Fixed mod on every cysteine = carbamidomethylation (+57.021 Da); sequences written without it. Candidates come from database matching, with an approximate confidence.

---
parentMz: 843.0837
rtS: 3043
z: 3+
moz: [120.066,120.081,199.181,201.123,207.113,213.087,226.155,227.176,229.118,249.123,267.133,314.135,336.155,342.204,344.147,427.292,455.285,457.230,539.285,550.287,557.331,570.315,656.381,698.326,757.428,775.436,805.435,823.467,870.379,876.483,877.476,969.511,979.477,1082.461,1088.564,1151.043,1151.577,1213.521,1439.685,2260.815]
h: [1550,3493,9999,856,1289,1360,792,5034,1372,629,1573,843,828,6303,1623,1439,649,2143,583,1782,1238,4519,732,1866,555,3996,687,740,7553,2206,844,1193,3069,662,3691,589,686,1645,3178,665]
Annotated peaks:
- y1, 120.066
- y2, 267.133
- y5, 550.287
- y7, 775.436
- y8, 876.483
- y10, 1088.564
- y18(2+), 979.477
- y21(2+), 1151.043
- b2, 227.176
- b3, 342.204
- b4, 455.285
- b5, 570.315
- b7, 823.467
- b13, 1439.685
- y2-H2O, 249.123
- y3-H2O, 336.155
- y7-H2O, 757.428
- a2, 199.181
- a4, 427.292
- int(LD-CO), 201.123
- int(DP), 213.087
- int(PK), 226.155
- int(LD), 229.118
- int(PDT), 314.135
- int(DLD), 344.147
- int(LDLD), 457.230
- int(PDTPK), 539.285
- int(PKPVSF), 656.381
- int(PRPTMD), 698.326
- immonium F, 120.081
Putative IDs: {"LLDLDPRPTMDGDPDTPKPVSFT": 0.99}
Modified residues: none | Bonds covered: 11 of 22 | From protein: Cathelicidin antimicrobial peptide (CAMP, P49913) | Taxon: Homo sapiens | Residues the ladder does not order: P6-R7, P8-D13, P14-D15, P17-K18, P19-S21

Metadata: Organism: Homo sapiens. For these spectra the fragmentation method was HCD.